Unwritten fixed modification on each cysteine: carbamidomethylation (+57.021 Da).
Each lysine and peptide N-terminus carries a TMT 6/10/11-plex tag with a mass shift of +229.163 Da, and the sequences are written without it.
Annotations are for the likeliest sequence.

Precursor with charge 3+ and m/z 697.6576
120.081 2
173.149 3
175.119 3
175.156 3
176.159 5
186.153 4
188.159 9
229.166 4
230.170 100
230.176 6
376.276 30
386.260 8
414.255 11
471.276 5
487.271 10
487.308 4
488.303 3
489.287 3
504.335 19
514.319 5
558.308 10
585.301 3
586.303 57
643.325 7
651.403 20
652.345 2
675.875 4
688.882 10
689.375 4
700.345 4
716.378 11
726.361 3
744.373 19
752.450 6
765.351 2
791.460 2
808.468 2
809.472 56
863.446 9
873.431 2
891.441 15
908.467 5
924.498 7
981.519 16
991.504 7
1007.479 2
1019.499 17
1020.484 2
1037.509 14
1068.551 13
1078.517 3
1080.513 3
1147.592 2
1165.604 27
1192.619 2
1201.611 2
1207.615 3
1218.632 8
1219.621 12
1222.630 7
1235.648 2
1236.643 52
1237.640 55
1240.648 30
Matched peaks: 120.081 imm(F); 175.119 y1; 230.170 tag ion; 487.271 b2; 558.308 b3; 765.351 y6
Peptide call: QEAPGQGDGEQAFQEDR
Estimated confidence: good, 90%
Runners-up: none
Modified residues: only the fixed ones
Mass error: +0.3 ppm
Share of listed intensity explained: 16%
Bonds covered: 4 of 16

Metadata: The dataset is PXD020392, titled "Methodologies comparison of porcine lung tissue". Sample origin: Sus scrofa domesticus. Lung proteins extracted by boiling in SDS/NP-40 lysis buffer, BCA and in-gel quantitation, TMT 11-plex labelling, peptide fractionation, Orbitrap LC-MS with MS2, SPS-MS3 or RTS-MS3 acquisition. Recorded for this sample: material: lung tissue; tmt mix: control and hydrogen sulfide inhalation lung samples; fraction: fraction 4. The enzyme used for digestion was trypsin. Instrument and fragmentation method: Orbitrap Fusion Lumos, HCD.